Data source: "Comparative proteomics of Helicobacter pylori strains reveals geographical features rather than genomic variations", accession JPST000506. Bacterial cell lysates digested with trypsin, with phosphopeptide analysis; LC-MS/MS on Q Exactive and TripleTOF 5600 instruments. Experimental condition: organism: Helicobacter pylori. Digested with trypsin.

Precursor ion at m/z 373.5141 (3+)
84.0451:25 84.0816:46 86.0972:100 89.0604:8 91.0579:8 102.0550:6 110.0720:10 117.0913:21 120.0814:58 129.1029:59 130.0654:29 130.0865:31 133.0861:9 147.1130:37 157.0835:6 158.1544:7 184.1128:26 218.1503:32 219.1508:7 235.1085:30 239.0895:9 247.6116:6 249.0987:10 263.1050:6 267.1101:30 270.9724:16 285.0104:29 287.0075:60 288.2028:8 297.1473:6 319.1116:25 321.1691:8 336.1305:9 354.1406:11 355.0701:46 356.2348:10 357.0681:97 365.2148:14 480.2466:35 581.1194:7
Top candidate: EHSWVDFAK
Posterior probability: 0.99
Modifications: none
Formula: C52H71N13O15
Monoisotopic mass: 1117.5193 Da
Explained intensity: 41%
Cleavages seen: 6 of 8
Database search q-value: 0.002
Annotation:
- 129.1029: y1-H2O+
- 120.0814: imm. F
- 84.0816: imm. K-NH3
- 147.1130: y1+
- 480.2466: y4+
- 218.1503: y2+
- 130.0865: y1-NH3+
- 267.1101: b2+
- 84.0451: imm. E-H2O
- 365.2148: y3+
- 354.1406: b3+
- 249.0987: b2-H2O+
- 110.0720: imm. H
- 336.1305: b3-H2O+
- 102.0550: a1+